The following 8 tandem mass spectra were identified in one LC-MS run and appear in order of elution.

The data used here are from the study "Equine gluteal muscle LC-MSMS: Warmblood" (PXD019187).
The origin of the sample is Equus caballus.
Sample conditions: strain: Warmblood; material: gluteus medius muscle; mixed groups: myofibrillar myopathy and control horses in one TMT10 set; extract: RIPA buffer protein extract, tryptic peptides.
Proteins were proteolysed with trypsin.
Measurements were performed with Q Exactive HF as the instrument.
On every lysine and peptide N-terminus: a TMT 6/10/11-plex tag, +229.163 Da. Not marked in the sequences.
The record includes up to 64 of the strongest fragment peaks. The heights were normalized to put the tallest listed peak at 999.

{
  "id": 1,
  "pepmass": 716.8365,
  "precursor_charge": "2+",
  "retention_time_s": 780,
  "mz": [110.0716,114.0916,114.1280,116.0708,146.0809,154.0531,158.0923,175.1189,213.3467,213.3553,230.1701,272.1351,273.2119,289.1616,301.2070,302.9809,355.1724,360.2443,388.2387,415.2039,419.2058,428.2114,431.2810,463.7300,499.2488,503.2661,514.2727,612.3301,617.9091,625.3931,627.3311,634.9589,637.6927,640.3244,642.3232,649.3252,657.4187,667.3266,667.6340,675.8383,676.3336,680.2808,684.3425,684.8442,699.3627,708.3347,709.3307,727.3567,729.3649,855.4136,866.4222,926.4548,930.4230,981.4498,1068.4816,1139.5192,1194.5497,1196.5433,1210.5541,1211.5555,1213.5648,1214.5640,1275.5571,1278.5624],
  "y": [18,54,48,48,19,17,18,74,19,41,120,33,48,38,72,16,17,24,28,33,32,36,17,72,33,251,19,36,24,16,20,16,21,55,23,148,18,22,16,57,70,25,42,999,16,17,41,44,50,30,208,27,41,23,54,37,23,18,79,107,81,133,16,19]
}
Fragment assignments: 175.1189: y1+ +R; 289.1616: y2+ +N; 930.4230: y8+; 301.2070: b1+ +A; 388.2387: b2+ +S; 503.2661: b3+ +D; 640.3244: b4+ +H; 727.3567: b5+ +S; 855.4136: b6+ +Q; 428.2114: b6++; 926.4548: b7+ +A; 463.7300: b7++; 499.2488: b8++ +A; 158.0923: y1-NH3+; 272.1351: y2-NH3+; 514.2727: y5-CH4SO+; 729.3649: y7-CH4SO+; 866.4222: y8-CH4SO+; 981.4498: y9-CH4SO+; 1068.4816: y10-CH4SO+; 419.2058: b6-H2O++; 273.2119: a1+; 360.2443: a2+; 612.3301: a4+; 699.3627: a5+; 684.8442: precursor-CH4SO++; 708.3347: precursor-NH3++; 110.0716: imm. H; 230.1701: whole tag
Leading candidate: ASDHSQAAM(ox)NR
Chance of being right: 99%
Elemental formula: C53[13C]4H94N19[15N]O21S
Neutral mass: 1431.658 Da

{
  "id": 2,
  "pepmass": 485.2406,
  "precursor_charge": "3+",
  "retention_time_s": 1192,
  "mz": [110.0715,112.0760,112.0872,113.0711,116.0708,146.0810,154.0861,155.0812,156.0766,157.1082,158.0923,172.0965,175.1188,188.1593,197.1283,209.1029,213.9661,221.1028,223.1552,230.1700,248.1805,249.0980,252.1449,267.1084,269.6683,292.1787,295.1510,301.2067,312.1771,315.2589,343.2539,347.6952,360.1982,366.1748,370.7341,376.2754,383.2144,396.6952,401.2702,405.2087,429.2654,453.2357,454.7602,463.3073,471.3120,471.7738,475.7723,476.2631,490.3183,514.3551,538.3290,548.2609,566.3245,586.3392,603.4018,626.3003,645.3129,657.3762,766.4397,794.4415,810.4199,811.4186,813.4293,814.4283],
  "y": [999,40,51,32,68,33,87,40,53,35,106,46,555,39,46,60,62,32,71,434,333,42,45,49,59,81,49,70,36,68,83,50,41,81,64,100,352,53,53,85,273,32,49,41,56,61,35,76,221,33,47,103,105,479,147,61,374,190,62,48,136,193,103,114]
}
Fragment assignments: 175.1188: y1+ +R; 360.1982: y4+ +GGA; 548.2609: y6+ +GM; 645.3129: y7+ +P; 301.2067: b1+ +A; 429.2654: b2+ +Q; 566.3245: b3+ +H; 347.6952: b4++ +Q; 405.2087: b5++ +D; 157.1082: y1-H2O+; 158.0923: y1-NH3+; 396.6952: b5-NH3++; 401.2702: a2+; 538.3290: a3+; 110.0715: imm. H; 112.0872: imm. R-NH3; 230.1700: whole tag
Leading candidate: AQHQDPGMGGAR
Chance of being right: 99%
Elemental formula: C56[13C]4H97N20[15N]O19S
Neutral mass: 1452.700 Da

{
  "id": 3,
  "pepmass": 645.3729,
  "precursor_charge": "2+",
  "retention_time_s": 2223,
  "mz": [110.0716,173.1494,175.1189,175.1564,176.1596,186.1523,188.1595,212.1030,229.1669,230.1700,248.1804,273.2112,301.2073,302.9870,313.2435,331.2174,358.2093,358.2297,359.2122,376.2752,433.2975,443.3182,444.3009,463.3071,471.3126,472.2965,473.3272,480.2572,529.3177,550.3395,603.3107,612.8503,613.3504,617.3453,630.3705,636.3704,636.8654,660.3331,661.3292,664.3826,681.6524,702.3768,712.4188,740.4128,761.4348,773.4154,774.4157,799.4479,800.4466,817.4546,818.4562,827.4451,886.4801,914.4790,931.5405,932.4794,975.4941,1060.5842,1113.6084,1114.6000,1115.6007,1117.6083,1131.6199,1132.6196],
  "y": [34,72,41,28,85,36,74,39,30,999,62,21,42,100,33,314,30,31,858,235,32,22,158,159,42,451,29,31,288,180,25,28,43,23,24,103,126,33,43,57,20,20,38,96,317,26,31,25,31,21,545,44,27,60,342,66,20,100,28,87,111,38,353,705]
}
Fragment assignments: 376.2752: y1+ +K; 463.3071: y2+ +S; 550.3395: y3+ +S; 664.3826: y4+ +N; 761.4348: y5+ +P; 818.4562: y6+ +G; 931.5405: y7+ +L; 359.2122: b1+ +E; 472.2965: b2+ +L; 529.3177: b3+ +G; 740.4128: b5+ +PN; 827.4451: b6+ +S; 914.4790: b7+ +S; 800.4466: y6-H2O+; 331.2174: a1+; 444.3009: a2+; 712.4188: a5+; 799.4479: a6+; 886.4801: a7+; 636.3704: precursor-H2O++; 636.8654: precursor-NH3++; 212.1030: int. PN; 230.1700: whole tag
Leading candidate: ELGPNSSK
Chance of being right: 99%
Elemental formula: C50[13C]8H98N12[15N]2O18
Neutral mass: 1288.731 Da

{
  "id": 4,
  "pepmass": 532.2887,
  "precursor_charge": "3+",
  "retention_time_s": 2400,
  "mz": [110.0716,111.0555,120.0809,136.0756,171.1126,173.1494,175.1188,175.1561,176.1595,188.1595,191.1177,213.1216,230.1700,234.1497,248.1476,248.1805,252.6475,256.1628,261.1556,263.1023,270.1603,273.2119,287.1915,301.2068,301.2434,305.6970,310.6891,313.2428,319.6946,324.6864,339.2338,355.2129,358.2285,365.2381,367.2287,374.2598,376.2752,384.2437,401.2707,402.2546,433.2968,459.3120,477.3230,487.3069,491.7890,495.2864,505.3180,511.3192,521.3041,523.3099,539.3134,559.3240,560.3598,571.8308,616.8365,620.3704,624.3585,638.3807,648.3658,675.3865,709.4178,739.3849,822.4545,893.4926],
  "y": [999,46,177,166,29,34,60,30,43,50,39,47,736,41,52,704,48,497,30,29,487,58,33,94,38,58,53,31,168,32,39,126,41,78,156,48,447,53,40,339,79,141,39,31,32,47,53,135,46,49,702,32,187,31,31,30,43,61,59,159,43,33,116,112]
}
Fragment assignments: 376.2752: y1+ +K; 523.3099: y2+ +M(ox); 624.3585: y3+ +T; 739.3849: y4+ +D; 301.2068: b1+ +A; 402.2546: b2+ +T; 539.3134: b3+ +H; 270.1603: b3++; 638.3807: b4+ +V; 319.6946: b4++; 709.4178: b5+ +A; 355.2129: b5++; 459.3120: y2-CH4SO+; 560.3598: y3-CH4SO+; 675.3865: y4-CH4SO+; 822.4545: y5-CH4SO+; 893.4926: y6-CH4SO+; 384.2437: b2-H2O+; 521.3041: b3-H2O+; 261.1556: b3-H2O++; 620.3704: b4-H2O+; 310.6891: b4-H2O++; 273.2119: a1+; 374.2598: a2+; 511.3192: a3+; 171.1126: int. VA; 263.1023: int. FD; 110.0716: imm. H; 120.0809: imm. F; 230.1700: whole tag
Leading candidate: ATHVAFDTM(ox)K
Chance of being right: 99%
Elemental formula: C65[13C]8H117N15[15N]2O20S
Neutral mass: 1593.844 Da

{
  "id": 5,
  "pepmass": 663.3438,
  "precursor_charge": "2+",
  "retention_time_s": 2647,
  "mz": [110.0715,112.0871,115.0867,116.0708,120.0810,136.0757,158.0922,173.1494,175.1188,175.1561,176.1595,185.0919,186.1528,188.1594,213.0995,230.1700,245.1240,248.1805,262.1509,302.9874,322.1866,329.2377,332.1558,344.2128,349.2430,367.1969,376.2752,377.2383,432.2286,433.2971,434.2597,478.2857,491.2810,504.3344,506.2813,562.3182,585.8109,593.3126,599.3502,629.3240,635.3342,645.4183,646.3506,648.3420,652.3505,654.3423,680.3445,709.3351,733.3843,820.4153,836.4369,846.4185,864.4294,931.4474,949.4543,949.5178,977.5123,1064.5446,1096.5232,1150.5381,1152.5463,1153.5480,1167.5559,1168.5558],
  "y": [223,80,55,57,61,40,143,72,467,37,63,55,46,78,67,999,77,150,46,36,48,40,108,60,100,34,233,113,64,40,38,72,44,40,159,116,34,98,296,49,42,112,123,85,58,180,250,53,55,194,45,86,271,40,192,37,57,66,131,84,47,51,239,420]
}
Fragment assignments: 175.1188: y1+ +R; 262.1509: y2+ +S; 646.3506: y6+; 733.3843: y7+ +S; 367.1969: y7++; 820.4153: y8+ +S; 949.4543: y9+ +E; 377.2383: b1+ +F; 506.2813: b2+ +E; 593.3126: b3+ +S; 680.3445: b4+ +S; 864.4294: b6+ +PS; 977.5123: b7+ +I; 1064.5446: b8+ +S; 158.0922: y1-NH3+; 245.1240: y2-NH3+; 332.1558: y3-NH3+; 629.3240: y6-NH3+; 931.4474: y9-H2O+; 846.4185: b6-H2O+; 349.2430: a1+; 478.2857: a2+; 652.3505: a4+; 836.4369: a6+; 949.5178: a7+; 654.3423: precursor-H2O++; 185.0919: int. SP; 112.0871: imm. R-NH3; 120.0810: imm. F; 230.1700: whole tag
Leading candidate: FESSPSISSR
Chance of being right: 99%
Elemental formula: C54[13C]4H93N14[15N]O20
Neutral mass: 1324.673 Da

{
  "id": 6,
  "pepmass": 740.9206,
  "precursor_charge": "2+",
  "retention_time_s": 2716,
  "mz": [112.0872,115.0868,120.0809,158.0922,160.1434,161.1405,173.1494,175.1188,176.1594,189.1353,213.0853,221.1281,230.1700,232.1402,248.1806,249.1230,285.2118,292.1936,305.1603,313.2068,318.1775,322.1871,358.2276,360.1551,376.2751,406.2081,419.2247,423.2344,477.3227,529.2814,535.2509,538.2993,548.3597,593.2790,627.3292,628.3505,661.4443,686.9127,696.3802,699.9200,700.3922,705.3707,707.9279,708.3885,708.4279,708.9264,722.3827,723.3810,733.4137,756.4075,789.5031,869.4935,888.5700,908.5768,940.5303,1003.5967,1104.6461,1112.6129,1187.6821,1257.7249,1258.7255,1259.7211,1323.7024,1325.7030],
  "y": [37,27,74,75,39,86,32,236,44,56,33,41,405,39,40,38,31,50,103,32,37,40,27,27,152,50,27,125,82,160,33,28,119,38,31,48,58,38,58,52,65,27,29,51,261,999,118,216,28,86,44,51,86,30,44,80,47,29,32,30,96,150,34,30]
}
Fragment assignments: 376.2751: y1+ +K; 477.3227: y2+ +T; 548.3597: y3+ +A; 661.4443: y4+ +I; 789.5031: y5+ +Q; 888.5700: y6+ +V; 1003.5967: y7+ +D; 1104.6461: y8+ +T; 593.2790: b3+ +M(ox)TD; 529.2814: b3-CH4SO+; 628.3505: b4-CH4SO+; 756.4075: b5-CH4SO+; 869.4935: b6-CH4SO+; 940.5303: b7-CH4SO+; 708.9264: precursor-CH4SO++; 230.1700: whole tag
Leading candidate: M(ox)TDVQIATK
Chance of being right: 90%
Elemental formula: C58[13C]8H115N13[15N]2O20S
Neutral mass: 1479.827 Da

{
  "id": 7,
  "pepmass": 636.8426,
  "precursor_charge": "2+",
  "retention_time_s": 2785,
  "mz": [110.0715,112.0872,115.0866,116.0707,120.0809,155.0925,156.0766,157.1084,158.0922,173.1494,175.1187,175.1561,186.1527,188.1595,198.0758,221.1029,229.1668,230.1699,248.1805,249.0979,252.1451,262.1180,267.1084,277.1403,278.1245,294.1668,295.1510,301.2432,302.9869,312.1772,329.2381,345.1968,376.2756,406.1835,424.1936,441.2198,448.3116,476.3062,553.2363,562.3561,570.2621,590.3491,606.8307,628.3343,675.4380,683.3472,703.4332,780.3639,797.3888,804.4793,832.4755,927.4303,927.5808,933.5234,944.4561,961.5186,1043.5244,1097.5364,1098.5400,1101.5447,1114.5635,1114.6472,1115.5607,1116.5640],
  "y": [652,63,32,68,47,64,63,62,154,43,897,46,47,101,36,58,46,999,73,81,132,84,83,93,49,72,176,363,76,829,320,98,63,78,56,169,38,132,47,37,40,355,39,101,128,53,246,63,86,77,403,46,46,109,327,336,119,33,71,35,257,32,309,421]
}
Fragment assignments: 175.1187: y1+ +R; 312.1772: y2+ +H; 441.2198: y3+ +E; 570.2621: y4+ +E; 683.3472: y5+ +L; 797.3888: y6+ +N; 944.4561: y7+ +F; 329.2381: b1+ +V; 476.3062: b2+ +F; 590.3491: b3+ +N; 703.4332: b4+ +L; 832.4755: b5+ +E; 961.5186: b6+ +E; 157.1084: y1-H2O+; 158.0922: y1-NH3+; 294.1668: y2-H2O+; 295.1510: y2-NH3+; 424.1936: y3-NH3+; 553.2363: y4-NH3+; 780.3639: y6-NH3+; 927.4303: y7-NH3+; 301.2432: a1+; 448.3116: a2+; 562.3561: a3+; 675.4380: a4+; 804.4793: a5+; 933.5234: a6+; 628.3343: precursor-NH3++; 249.0979: int. EH-H2O; 262.1180: int. FN; 267.1084: int. EH; 110.0715: imm. H; 112.0872: imm. R-NH3; 120.0809: imm. F; 230.1699: whole tag
Leading candidate: VFNLEEHR
Chance of being right: 99%
Elemental formula: C54[13C]4H90N15[15N]O16
Neutral mass: 1271.671 Da

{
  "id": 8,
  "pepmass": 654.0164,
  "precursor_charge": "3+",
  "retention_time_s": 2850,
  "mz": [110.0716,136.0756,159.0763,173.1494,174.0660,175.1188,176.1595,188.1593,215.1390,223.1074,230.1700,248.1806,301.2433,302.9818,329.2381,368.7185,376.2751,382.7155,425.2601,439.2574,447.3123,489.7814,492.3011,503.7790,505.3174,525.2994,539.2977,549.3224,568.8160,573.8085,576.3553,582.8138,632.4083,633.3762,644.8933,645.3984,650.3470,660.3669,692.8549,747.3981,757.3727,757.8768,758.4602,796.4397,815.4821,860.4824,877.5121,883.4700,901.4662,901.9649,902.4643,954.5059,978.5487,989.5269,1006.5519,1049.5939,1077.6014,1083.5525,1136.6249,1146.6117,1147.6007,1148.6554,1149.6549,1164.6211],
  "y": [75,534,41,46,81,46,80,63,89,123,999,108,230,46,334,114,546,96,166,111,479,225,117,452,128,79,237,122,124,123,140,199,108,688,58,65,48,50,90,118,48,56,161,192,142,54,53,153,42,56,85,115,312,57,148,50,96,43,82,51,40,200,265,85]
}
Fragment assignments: 376.2751: y1+ +K; 447.3123: y2+ +A; 576.3553: y3+ +E; 633.3762: y4+ +G; 796.4397: y5+ +Y; 883.4700: y6+ +S; 954.5059: y7+ +A; 1083.5525: y8+ +E; 382.7155: b4++; 877.5121: b5+ +L; 439.2574: b5++; 1006.5519: b6+ +E; 503.7790: b6++; 539.2977: b7++ +A; 1164.6211: b8+ +S; 582.8138: b8++; 692.8549: b10++ +YG; 757.3727: b11++ +E; 660.3669: b3-NH3+; 747.3981: b4-NH3+; 860.4824: b5-NH3+; 989.5269: b6-NH3+; 1146.6117: b8-H2O+; 1147.6007: b8-NH3+; 573.8085: b8-H2O++; 1136.6249: a8+; 159.0763: int. AS; 136.0756: imm. Y; 230.1700: whole tag; 757.8768: b11++ isotope
Leading candidate: RYQSLEASYGEAK
Chance of being right: 99%
Elemental formula: C81[13C]8H140N20[15N]2O27
Neutral mass: 1959.027 Da
Probably co-isolated: VYGPGVEK, 2+, precursor 653.89. Ions: 492.3011: b2+; 505.3174: y2+; 549.3224: b3+; 758.4602: y5+; 815.4821: y6+; 978.5487: y7+